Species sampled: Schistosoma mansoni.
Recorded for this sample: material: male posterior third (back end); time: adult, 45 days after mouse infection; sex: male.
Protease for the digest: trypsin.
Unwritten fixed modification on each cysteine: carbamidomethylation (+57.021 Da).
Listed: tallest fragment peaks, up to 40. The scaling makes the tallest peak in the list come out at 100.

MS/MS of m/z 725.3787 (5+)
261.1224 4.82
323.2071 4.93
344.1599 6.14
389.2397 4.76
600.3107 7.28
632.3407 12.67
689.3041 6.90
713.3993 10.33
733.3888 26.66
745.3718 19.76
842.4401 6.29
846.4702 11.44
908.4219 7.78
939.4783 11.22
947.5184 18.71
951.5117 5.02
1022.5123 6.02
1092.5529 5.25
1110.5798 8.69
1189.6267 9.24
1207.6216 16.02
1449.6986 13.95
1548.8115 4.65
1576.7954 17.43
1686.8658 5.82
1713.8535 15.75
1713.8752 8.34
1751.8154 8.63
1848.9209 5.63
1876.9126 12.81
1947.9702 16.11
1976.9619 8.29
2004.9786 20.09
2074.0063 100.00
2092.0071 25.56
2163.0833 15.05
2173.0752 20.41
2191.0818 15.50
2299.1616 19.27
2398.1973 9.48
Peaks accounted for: 389.2397 is y3 | 632.3407 is y5 | 733.3888 is y6 | 846.4702 is y7 | 947.5184 is y8 | 1110.5798 is y9 | 1207.6216 is y10 | 323.2071 is b3 | 2173.0752 is b19 | 1092.5529 is y9-H2O | 1189.6267 is y10-H2O | 2299.1616 is b21-H2O | 2398.1973 is b22-H2O
Leading candidate: PKPPKPGHVEAHFELHHYAGSVPYTITGWLEK 90%
Formula: C171H248N44O44
Monoisotopic mass: 3621.8521 Da
Error: +1.4 ppm
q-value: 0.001
Measured neutral mass: 3621.857 Da
Order not shown by the fragments: P1-P3, P4-A19, G20-V22, G28-W29, L30-K32